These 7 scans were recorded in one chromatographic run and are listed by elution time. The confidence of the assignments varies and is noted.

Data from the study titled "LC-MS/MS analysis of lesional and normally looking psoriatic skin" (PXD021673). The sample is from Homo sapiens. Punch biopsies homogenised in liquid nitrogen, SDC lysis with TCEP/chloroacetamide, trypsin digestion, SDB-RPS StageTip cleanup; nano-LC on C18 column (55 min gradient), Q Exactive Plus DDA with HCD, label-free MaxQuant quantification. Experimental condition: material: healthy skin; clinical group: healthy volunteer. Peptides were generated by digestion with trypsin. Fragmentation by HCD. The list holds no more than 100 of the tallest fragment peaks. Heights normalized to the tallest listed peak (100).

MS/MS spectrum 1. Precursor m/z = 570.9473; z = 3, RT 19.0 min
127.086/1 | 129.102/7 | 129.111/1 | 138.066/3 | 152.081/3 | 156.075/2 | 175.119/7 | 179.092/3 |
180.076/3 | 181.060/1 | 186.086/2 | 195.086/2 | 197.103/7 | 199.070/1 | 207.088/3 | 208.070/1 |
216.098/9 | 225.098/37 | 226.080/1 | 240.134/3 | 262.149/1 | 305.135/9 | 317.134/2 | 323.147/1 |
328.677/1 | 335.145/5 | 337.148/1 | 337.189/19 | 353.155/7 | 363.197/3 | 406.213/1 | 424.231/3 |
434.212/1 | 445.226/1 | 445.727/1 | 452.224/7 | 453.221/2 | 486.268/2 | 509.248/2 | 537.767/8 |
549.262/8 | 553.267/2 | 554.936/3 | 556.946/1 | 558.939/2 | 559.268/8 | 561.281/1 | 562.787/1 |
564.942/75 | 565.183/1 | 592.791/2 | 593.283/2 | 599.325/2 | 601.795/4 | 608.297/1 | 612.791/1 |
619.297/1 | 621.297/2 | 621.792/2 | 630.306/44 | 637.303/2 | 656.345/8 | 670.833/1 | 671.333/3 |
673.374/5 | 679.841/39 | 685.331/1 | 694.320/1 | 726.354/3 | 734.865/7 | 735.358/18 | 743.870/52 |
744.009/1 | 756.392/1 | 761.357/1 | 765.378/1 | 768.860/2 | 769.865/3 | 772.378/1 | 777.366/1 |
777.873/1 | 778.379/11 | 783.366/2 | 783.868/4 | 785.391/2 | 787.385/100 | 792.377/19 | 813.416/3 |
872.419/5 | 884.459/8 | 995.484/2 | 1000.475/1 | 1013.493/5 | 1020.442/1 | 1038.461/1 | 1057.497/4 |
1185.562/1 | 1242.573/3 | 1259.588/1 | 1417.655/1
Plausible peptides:
1. HSQVGQGQSEGPRTSR (confident, 99%)
Bonds covered: 12 of 15
Protein match: Filaggrin (FLG, P20930)
Observed mass: 1709.820 Da
Order taken from the database: S9-E10, G11-R13
Peak assignments:
  787.385 y15(2+)
  564.942 prec-18(3+)
  743.870 y14(2+)
  630.306 y12(2+)
  679.841 y13(2+)
  225.098 b2
  337.189 y6(2+)
  735.358 y14-17(2+)
  778.379 y15-18(2+)
  216.098 int SQ
  537.767 y10(2+)
  656.345 y6-17
  175.119 y1
  353.155 b3
  734.865 y14-18(2+)
  452.224 b4
  197.103 a2
  872.419 y8-17
  335.145 b3-18
  673.374 y6
  601.795 y11(2+)
  1057.497 y10-17
  424.231 a4
  207.088 b2-18
  671.333 y13-17(2+)
  363.197 y3
  1242.573 y12-17
  621.792 y12-17(2+)
  785.391 y7-17
  593.283 y11-17(2+)
  599.325 y5-17
  637.303 b6
  186.086 int GQ
  509.248 b5
  768.860 b15(2+)
  621.297 y12-18(2+)
  592.791 y11-18(2+)
  262.149 y2
  670.833 y13-18(2+)
  619.297 b6-18
  1020.442 b10-18
  1038.461 b10
  1000.475 y9-17
  694.320 b7
  1185.562 y11-17
  445.727 y8(2+)+i
  434.212 b4-18
  328.677 y6-17(2+)
  445.226 y8(2+)

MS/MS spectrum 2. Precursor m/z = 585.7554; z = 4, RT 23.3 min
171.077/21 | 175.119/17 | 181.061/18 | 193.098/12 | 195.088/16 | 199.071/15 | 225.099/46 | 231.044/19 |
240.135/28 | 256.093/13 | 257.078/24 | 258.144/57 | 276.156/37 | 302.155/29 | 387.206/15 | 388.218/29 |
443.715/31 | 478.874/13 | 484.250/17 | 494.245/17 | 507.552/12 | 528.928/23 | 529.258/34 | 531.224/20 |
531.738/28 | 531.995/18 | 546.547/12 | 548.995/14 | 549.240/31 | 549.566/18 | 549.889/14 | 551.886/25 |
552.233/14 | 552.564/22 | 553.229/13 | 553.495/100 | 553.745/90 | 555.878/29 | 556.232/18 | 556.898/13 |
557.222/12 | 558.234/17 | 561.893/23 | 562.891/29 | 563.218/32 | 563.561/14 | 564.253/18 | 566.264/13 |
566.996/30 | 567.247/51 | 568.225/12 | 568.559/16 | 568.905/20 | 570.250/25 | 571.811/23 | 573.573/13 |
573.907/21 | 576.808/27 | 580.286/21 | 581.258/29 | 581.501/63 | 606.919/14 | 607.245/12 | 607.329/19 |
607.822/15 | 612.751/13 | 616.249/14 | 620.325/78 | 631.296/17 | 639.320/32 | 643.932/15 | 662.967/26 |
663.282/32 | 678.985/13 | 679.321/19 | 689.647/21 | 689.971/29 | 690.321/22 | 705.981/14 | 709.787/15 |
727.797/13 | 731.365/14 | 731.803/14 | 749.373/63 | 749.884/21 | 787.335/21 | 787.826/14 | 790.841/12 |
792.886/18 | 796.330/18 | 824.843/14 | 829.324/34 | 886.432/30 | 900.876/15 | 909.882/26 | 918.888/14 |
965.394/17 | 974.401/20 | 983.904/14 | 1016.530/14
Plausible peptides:
1. SHRSYSC[Glutathione]QVTHEGSTVEK (doubtful, 35%)
Observed mass: 2338.992 Da
Peak assignments:
  620.325 y6
  581.501 prec-17(4+)
  749.373 y7
  258.144 y2-18
  225.099 b2
  276.156 y2
  443.715 y8(2+)
  886.432 y8
  581.258 prec-18(4+)
  302.155 y6-17(2+)
  787.335 b11-18(2+)
  974.401 b15-18(2+)
  531.224 b11(3+)
  796.330 b11(2+)
  494.245 y9(2+)
  631.296 b5
  731.365 y7-18
  787.826 b11-17(2+)
  705.981 y16(3+)
  727.797 b10(2+)

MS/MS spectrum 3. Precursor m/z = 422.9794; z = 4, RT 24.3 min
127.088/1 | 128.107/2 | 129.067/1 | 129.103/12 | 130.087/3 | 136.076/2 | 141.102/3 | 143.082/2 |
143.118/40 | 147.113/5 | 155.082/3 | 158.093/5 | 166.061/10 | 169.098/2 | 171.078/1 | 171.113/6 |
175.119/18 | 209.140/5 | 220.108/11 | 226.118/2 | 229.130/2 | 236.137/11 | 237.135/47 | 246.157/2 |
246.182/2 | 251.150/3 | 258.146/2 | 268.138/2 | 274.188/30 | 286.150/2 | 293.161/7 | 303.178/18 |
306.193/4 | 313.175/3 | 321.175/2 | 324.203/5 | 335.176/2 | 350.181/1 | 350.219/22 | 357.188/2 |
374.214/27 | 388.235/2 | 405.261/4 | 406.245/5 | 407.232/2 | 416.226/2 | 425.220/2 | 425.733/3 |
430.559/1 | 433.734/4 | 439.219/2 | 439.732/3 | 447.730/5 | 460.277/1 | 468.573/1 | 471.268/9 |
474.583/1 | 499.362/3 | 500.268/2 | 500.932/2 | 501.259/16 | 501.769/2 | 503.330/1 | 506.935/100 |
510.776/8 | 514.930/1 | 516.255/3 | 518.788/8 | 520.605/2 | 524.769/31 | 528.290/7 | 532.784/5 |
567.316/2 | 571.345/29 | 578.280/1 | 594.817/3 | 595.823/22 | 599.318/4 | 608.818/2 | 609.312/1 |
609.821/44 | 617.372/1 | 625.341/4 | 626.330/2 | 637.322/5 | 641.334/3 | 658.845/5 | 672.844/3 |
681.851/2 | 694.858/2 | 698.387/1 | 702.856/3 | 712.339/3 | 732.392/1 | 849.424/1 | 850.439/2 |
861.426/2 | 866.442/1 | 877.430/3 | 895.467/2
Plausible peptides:
1. GLPGERGRP[Oxidation]GAPGPAGAR (tentative, 40%)
2. GLP[Oxidation]GERGRPGAPGPAGAR (doubtful, 30%)
Positional isomers that this scan does not fully resolve.
Observed mass: 1687.888 Da
Peak assignments under the best match:
  506.935 y16(3+)
  609.821 b13(2+)
  143.118 a2
  374.214 y4
  303.178 y3
  175.119 y1
  236.137 y5(2+)
  471.268 y5
  528.290 y6
  171.113 b2
  158.093 y1-17
  532.784 b11(2+)
  625.341 y7
  141.102 int AP-28
  155.082 int PG
  313.175 y7(2+)
  702.856 y15-17(2+)
  286.150 y3-17
  169.098 int AP
  246.157 y2
  226.118 int GAP
  229.130 y2-17
  357.188 y4-17
  143.082 int P[Oxidation]G-28
  866.442 y10
  474.583 y15(3+)
  171.078 int P[Oxidation]G
  849.424 y10-17
  129.067 int GA
  127.088 int PG-28

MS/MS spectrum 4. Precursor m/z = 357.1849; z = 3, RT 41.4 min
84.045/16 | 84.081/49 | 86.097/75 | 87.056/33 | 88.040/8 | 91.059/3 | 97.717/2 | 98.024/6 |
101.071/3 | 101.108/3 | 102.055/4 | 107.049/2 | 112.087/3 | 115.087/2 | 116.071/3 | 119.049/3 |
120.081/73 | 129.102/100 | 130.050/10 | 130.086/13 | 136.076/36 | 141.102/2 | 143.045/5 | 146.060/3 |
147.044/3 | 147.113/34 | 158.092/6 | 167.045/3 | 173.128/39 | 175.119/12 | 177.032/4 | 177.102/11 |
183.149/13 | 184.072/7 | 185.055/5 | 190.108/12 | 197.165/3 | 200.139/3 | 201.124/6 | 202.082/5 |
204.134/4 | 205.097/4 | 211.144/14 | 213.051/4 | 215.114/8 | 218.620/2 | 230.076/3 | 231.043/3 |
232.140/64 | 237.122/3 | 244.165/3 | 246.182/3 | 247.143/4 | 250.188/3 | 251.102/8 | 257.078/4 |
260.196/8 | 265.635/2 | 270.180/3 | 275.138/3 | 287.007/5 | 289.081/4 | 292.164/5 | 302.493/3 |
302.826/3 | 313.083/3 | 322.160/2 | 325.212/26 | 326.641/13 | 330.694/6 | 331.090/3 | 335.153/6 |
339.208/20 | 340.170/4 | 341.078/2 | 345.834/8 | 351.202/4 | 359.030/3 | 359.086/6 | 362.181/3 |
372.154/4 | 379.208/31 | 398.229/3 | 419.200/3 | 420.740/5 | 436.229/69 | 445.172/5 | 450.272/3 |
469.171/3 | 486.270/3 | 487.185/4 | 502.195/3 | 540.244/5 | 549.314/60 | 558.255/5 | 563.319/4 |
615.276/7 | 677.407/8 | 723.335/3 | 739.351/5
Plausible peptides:
1. NDYKLGFGR (confident, 99%)
Bonds covered: 7 of 8
Protein match: Microfibril-associated glycoprotein 4 (MFAP4, P55083)
Observed mass: 1068.533 Da
Order taken from the database: N1-D2
Peak assignments:
  86.097 Imm-L/I
  120.081 Imm-F
  436.229 y4
  232.140 y2
  549.314 y5
  84.081 Imm-K-17
  136.076 Imm-Y
  87.056 a1
  379.208 y3
  339.208 y6(2+)
  190.108 y3(2+)
  175.119 y1
  177.102 int GF-28
  88.040 Imm-D
  215.114 y2-17
  677.407 y6
  158.092 y1-17
  330.694 y6-17(2+)
  420.740 y7(2+)
  292.164 int YK
  202.082 a2
  213.051 b2-17
  205.097 int GF
  230.076 b2
  362.181 y3-17
  112.087 Imm-R-17
  419.200 y4-17
  101.108 Imm-K
  218.620 y4(2+)

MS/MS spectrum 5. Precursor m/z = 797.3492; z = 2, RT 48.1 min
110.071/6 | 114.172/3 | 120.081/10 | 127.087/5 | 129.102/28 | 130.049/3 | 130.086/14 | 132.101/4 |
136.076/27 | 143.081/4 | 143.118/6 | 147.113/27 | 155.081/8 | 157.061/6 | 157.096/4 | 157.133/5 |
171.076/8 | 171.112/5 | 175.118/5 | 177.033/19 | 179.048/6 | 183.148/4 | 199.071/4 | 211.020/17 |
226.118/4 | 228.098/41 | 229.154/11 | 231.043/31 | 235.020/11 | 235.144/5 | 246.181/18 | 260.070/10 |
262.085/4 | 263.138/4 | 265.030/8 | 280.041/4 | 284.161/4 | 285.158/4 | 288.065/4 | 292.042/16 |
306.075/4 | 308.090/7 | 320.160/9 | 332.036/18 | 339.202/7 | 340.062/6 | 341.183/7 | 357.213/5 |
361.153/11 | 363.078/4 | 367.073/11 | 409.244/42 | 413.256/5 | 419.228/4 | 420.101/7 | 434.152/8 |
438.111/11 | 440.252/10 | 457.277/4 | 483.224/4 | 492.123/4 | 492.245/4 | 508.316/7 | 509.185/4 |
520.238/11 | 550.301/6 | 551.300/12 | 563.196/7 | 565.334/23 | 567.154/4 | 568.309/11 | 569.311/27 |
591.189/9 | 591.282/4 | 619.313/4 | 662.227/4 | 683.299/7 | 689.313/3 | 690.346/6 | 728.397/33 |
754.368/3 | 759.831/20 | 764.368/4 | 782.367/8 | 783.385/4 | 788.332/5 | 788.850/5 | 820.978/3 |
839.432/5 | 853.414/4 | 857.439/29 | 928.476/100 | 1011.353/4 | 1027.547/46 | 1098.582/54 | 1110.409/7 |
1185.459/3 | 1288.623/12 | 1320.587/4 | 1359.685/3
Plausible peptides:
1. SC[Glutathione]AVAEYGVYVK (fairly confident, 90%)
Bonds covered: 10 of 11
Observed mass: 1592.684 Da
Order taken from the database: S1-C2
Peak assignments:
  928.476 y8
  1098.582 y10
  1027.547 y9
  409.244 y3
  728.397 y6
  857.439 y7
  129.102 y1-18
  136.076 Imm-Y
  147.113 y1
  565.334 y5
  246.181 y2
  130.086 y1-17
  229.154 y2-17
  320.160 int YGV
  508.316 y4
  143.118 int AV-28
  235.144 int VY-28
  171.112 int AV
  839.432 y7-18
  1011.353 b7-18
  567.154 b3
  157.096 int GV
  483.224 int YGVY
  263.138 int VY
  419.228 int GVYV
  1185.459 b9

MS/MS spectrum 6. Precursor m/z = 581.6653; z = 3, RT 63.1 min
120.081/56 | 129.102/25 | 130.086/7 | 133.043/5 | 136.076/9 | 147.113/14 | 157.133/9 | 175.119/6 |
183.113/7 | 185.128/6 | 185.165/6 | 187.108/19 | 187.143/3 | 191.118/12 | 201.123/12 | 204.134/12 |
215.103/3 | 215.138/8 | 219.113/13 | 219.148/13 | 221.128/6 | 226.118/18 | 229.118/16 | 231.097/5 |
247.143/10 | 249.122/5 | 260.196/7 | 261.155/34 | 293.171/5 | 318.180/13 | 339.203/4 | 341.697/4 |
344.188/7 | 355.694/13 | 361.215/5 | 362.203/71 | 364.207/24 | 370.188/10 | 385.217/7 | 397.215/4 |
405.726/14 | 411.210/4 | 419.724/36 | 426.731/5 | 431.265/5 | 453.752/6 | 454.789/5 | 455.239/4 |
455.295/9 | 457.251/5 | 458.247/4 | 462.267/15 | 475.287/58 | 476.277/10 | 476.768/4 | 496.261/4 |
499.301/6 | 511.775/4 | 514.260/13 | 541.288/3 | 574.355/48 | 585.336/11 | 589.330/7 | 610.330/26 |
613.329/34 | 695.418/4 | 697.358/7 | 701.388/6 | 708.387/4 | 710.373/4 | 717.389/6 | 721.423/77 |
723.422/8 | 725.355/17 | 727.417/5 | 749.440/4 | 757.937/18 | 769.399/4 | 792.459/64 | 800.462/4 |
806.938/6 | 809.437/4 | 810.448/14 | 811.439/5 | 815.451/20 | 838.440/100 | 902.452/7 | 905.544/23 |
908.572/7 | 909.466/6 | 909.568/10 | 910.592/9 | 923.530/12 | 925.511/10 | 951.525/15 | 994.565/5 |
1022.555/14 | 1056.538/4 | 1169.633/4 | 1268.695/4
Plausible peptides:
1. LDQ[Deamidated]RVPQIAFVITGGK (fairly confident, 90%)
Bonds covered: 14 of 15
Protein match: Collagen alpha-3(VI) chain (COL6A3, P12111)
Observed mass: 1741.974 Da
Order taken from the database: Q3-R4
Peak assignments:
  838.440 b7
  721.423 y7
  362.203 y4
  792.459 y8
  475.287 y5
  120.081 Imm-F
  574.355 y6
  419.724 b7(2+)
  261.155 y3
  613.329 b5
  129.102 y1-18
  905.544 y9
  815.451 y15(2+)
  187.108 y2-17
  226.118 int PQ
  757.937 y14(2+)
  229.118 b2
  951.525 b8
  147.113 y1
  810.448 a7
  1022.555 b9
  219.148 int FV-28
  514.260 b4
  219.113 int AF
  318.180 int AFV
  355.694 b6(2+)
  201.123 a2
  204.134 y2
  923.530 a8
  191.118 int AF-28
  585.336 a5
  247.143 int FV
  157.133 int IA-28
  215.138 int IT
  130.086 y1-17
  385.217 int Q[Deamidated]RV
  185.128 int IA
  806.938 y15-17(2+)
  994.565 a9
  361.215 y7(2+)
  431.265 int IAFV
  249.122 b4-17(2+)
  411.210 b7-17(2+)
  1169.633 b10
  339.203 int PQI
  1268.695 b11
  187.143 int IT-28

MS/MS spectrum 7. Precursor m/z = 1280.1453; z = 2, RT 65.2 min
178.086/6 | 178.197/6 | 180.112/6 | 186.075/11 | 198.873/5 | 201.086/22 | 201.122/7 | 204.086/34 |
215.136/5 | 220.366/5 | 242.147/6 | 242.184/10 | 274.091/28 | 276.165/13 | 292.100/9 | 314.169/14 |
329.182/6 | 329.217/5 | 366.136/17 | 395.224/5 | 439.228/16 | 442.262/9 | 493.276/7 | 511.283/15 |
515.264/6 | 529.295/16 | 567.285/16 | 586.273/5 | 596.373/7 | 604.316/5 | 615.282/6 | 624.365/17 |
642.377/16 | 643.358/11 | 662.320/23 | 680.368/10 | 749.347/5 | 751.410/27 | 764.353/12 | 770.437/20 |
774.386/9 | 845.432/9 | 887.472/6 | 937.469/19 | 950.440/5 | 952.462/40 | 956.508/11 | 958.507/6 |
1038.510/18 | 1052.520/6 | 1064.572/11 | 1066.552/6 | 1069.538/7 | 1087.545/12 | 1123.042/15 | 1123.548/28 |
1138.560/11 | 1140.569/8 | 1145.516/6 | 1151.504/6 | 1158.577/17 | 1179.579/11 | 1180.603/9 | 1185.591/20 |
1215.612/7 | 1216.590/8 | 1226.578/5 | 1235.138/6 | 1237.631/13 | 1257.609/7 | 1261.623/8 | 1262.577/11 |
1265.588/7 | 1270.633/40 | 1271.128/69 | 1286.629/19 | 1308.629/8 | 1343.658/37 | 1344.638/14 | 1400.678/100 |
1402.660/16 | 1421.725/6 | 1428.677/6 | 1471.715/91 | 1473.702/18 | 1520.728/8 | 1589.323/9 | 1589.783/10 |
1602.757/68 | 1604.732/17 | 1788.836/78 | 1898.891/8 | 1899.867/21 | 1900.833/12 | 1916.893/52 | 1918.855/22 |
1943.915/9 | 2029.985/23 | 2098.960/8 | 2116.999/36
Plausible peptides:
1. EAIKSLQWMAGGTFTGEALQYTR with an M+1 precursor (confident, 99%)
Bonds covered: 19 of 22
Protein match: Collagen alpha-1(VI) chain (COL6A1, P12109)
Observed mass: 2558.276 Da (M+1 peak)
Order taken from the database: E1-A2, G16-E17, T22-R23
Peak assignments:
  1400.678 y13
  1471.715 y14
  1788.836 y16
  1271.128 prec-17(2+)
  1602.757 y15
  1916.893 y17
  1270.633 prec-18(2+)
  1343.658 y12
  2116.999 y19
  1123.548 y20(2+)+i
  751.410 y6
  2029.985 y18
  201.086 b2
  1899.867 y17-17
  1185.591 y10
  770.437 b7
  937.469 y8
  1286.629 y11
  1038.510 y9
  1158.577 b10
  624.365 b6-18
  439.228 y3
  567.285 y4
  529.295 b5
  642.377 b6
  511.283 b5-18
  1123.042 y20(2+)
  314.169 b3
  276.165 y2
  1087.545 b9
  1179.579 y21(2+)
  956.508 b8
  242.184 int IK
  680.368 y5
  442.262 b4
  1520.728 b14
  1898.891 y17-18
  1140.569 b10-18
  2098.960 y19-18
  1069.538 b9-18
  201.122 int SL
  1215.612 b11
  329.182 int SLQ
  242.147 int LQ
  950.440 y17-17(2+)
  329.217 int IKS